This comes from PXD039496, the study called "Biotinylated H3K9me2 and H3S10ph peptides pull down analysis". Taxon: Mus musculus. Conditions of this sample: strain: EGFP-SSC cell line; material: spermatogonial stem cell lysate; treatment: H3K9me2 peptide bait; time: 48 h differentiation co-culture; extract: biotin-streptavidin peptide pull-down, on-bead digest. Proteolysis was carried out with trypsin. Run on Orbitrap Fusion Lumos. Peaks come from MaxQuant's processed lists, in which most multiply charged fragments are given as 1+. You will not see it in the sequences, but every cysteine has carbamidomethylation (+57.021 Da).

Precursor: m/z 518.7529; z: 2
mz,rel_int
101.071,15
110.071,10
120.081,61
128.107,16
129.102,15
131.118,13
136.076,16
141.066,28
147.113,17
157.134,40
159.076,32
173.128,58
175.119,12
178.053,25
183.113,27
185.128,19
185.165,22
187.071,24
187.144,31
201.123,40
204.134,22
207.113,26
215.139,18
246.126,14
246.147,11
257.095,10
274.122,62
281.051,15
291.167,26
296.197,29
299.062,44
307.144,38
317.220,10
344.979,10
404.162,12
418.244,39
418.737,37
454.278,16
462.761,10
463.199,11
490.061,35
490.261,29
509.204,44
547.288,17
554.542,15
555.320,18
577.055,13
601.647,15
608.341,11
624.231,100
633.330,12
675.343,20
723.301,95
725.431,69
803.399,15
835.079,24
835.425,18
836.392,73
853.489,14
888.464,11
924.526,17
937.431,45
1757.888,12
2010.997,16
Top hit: VTLVDSS(+27.99)CK
Reliability: 70%
Other contenders: VTLVDS(+27.99)SCK (20%)
The doubt is over which residue is modified.
Source protein: Melanoma-associated antigen B4 (Mageb4, A2A9R3)
Species: Mus musculus
Assigned peaks, assuming the first: 129.102 -> y1-H2O+, 147.113 -> y1+, 173.128 -> a2+, 183.113 -> b2-H2O+, 201.123 -> b2+, 296.197 -> b3-H2O+, 307.144 -> y2+, 404.162 -> y3-H2O+, 509.204 -> y4+, 624.231 -> y5+, 723.301 -> y6+, 836.392 -> y7+, 937.431 -> y8+